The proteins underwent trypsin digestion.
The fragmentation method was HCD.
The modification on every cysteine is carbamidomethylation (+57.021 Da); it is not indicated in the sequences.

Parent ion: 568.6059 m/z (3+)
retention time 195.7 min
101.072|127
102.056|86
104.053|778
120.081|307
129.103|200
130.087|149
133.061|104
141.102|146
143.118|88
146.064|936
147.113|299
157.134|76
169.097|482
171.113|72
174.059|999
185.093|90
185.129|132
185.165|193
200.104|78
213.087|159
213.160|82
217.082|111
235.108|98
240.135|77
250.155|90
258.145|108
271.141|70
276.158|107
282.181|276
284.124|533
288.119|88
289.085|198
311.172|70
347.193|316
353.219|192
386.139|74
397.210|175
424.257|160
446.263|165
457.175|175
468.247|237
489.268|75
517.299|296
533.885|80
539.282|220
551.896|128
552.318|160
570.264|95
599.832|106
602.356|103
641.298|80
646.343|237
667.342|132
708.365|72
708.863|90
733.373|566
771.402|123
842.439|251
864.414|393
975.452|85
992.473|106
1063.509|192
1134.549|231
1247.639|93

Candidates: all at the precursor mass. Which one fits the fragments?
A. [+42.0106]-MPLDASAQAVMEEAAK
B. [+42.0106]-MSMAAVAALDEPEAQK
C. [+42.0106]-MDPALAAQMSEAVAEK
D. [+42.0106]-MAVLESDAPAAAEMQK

C.

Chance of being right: 99%
Matched peaks: 101.072 imm(Q), 102.056 imm(E), 104.053 imm(M), 129.103 y1-H2O, 130.087 y1-NH3, 141.102 internal PA-CO, 143.118 internal AV-CO, 146.064 a1, 147.113 y1, 157.134 internal AL-CO, 169.097 internal PA, 171.113 internal AV, 174.059 b1, 185.093 internal DP-CO, 185.129 internal AL, 200.104 internal AQ, 213.087 internal DP, 217.082 internal SE, 258.145 y2-H2O, 271.141 internal AAQ, 276.158 y2, 282.181 internal PAL, 284.124 internal DPA, 288.119 internal SEA, 289.085 b2, 347.193 y3, 353.219 internal PALA, 386.139 b3, 397.210 internal DPAL, 424.257 internal PALAA, 446.263 y4, 457.175 b4, 517.299 y5, 552.318 internal PALAAQ, 570.264 b5, 641.298 b6, 646.343 y6, 708.365 y14^2, 708.863 y14^2 iso1, 733.373 y7, 864.414 y8, 975.452 y9-NH3, 992.473 y9, 1063.509 y10, 1134.549 y11, 1247.639 y12